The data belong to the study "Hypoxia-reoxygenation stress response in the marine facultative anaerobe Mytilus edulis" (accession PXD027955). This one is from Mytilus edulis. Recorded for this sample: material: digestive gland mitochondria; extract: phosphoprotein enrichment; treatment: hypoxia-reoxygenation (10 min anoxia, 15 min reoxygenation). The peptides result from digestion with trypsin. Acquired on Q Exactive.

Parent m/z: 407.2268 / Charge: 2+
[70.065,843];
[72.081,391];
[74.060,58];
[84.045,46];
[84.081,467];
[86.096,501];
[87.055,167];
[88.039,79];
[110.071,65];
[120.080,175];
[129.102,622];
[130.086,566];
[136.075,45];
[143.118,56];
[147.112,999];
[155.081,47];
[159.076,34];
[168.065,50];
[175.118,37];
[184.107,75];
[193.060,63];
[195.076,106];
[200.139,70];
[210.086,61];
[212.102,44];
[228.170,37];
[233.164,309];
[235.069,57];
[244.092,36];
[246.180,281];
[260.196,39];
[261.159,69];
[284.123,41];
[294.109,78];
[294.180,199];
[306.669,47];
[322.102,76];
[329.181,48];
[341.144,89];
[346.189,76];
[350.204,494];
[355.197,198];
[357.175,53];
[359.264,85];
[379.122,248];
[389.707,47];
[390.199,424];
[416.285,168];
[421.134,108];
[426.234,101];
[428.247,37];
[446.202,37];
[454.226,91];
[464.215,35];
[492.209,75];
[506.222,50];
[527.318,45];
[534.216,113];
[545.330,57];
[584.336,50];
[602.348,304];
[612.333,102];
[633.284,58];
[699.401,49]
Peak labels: y1 147.112 | y2 246.180 | y3 359.264 | y4 416.285 | y5 545.330 | y6 602.348 | y7 699.401 | y7²⁺ 350.204 | b2 212.102 | y1-H2O 129.102 | y1-NH3 130.086 | y2-H2O 228.170 | y5-H2O 527.318 | y6-H2O 584.336 | b2-NH3 195.076 | a1 87.055 | a2 184.107 | int. PG 155.081 | int. GEG 244.092 | int. PGE 284.123 | int. PGEG 341.144 | int. GEGI 357.175 | int. PGEGI 454.226 | imm(P) 70.065 | imm(V) 72.081 | imm(E-H2O) 84.045 | imm(K-NH3) 84.081 | imm(L/I) 86.096
Best hit: NPGEGIVK
Est. probability: 99%
Mods: none; Monoisotopic mass: 812.4392 Da; Explained intensity: 66%; Cleavages seen: 7 of 7; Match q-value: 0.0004; Neutral mass: 812.439 Da; Order taken from the database: none